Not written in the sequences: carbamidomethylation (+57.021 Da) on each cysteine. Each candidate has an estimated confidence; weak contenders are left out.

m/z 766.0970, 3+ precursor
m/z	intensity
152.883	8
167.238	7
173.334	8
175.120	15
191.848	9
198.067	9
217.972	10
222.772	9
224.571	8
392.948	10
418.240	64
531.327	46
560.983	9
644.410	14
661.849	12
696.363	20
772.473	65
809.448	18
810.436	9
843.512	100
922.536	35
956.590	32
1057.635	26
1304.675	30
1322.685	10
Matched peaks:
175.120 → y1
418.240 → y4
531.327 → y5
644.410 → y6
696.363 → b7
772.473 → y7
809.448 → b8
843.512 → y8
922.536 → b9
956.590 → y9
1057.635 → y10
1322.685 → b13-H2O
Proposed sequence: TPATPLDLISETTLAQILGVSR
Conf.: high
Alternatives: -
PTMs: none; Elemental formula: C101H174N26O34; Error: +0.3 ppm; Cleavages seen: 11 of 21; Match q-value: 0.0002; Protein match: Acyl-CoA dehydrogenase family member 9, mitochondrial (LOC113505582, A0A7E5WTM1); Position in protein: 272-293; Organism: Trichoplusia ni; Measured neutral mass: 2295.269 Da

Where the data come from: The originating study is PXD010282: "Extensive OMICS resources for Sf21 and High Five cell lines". The study's record names Spodoptera frugiperda and Trichoplusia ni. Sample conditions: strain: High Five; material: cells; extract: tryptic peptides, high pH reversed-phase prefractionated; method: MaxQuant Andromeda peak list, HCD FTMS. For digestion, trypsin was used. Fragment m/z values are singly charged equivalents where a charge could be assigned, and as recorded otherwise.